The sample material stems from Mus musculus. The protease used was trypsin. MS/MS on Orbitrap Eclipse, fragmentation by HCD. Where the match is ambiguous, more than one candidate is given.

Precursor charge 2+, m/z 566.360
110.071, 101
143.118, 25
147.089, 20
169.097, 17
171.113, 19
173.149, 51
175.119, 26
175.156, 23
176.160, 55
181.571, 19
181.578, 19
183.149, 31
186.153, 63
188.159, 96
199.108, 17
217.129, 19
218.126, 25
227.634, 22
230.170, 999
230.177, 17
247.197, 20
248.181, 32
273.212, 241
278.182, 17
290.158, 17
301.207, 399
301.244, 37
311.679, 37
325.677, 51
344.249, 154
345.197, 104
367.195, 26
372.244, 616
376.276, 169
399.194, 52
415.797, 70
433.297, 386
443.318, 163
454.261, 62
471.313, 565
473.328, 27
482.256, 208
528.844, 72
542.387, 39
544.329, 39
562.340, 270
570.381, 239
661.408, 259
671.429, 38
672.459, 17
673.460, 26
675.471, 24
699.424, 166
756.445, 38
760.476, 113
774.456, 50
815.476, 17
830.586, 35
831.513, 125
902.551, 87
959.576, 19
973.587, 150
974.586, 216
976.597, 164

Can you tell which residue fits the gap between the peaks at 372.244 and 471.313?
The gap amounts to 99.069; the matching residue is valine (V) at residue mass 99.068.

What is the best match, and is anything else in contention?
{"[TMT6plex]-AAVVEGK[TMT6plex]": "very high, 99%"}

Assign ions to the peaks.
376.276 y1, 433.297 y2, 562.340 y3, 661.408 y4, 760.476 y5, 831.513 y6, 301.207 b1, 372.244 b2, 471.313 b3, 570.381 b4, 699.424 b5, 756.445 b6, 544.329 y3-H2O, 273.212 a1, 344.249 a2, 443.318 a3, 542.387 a4, 671.429 a5, 143.118 internal-AV-CO, 171.113 internal-AV, 230.170 tag ion